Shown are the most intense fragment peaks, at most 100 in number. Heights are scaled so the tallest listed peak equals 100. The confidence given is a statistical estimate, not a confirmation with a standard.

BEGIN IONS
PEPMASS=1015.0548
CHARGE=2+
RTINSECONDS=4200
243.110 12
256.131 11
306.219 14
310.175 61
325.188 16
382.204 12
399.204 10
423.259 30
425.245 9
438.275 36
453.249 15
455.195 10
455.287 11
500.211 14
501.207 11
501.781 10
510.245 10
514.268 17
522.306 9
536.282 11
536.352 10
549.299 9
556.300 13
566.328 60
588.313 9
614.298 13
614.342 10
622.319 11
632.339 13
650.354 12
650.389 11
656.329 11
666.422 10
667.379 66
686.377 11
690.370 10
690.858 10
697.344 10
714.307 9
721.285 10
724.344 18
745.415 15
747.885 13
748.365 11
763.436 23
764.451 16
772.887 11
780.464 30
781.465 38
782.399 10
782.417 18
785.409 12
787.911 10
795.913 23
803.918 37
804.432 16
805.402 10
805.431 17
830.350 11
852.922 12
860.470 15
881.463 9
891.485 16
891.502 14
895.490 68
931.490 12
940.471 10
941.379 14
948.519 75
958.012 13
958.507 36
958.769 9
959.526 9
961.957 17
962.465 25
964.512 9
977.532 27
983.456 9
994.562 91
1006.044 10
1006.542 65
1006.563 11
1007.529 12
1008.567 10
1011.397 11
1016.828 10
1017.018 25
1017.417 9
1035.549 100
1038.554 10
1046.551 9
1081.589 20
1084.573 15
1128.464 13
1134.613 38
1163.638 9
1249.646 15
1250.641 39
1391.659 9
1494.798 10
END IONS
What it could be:
1. [Carbamidomethyl]-LPIGQTIDVSGPSGNLIYK | 0.65
Precursor neutral mass: 2028.095 Da
Fragment ions: 1035.55 is y10, 994.56 is b9, 948.52 is y9, 895.49 is b8, 667.38 is b6, 1006.54 is precursor-NH3++, 310.18 is y2, 566.33 is b5, 1134.61 is y11, 438.28 is b4, 780.46 is b7, 423.26 is y3, 977.53 is b9-NH3, 763.44 is b7-NH3, 1081.59 is b10, 891.49 is y8, 1249.65 is y12, 650.35 is b6-NH3, 931.49 is y9-NH3, 650.39 is y5, 787.91 is y15-NH3++, 1006.04 is precursor-H2O++, 536.35 is y4, 881.46 is y17++, 549.30 is b5-NH3

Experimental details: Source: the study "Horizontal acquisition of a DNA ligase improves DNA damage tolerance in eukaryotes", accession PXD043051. Taxon: Adineta vaga. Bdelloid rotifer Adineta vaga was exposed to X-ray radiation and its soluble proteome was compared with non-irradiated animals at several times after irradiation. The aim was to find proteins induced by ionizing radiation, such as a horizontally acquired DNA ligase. Sample details: material: whole animal soluble protein extract. The protease here was trypsin. Acquisition instrument: timsTOF Pro.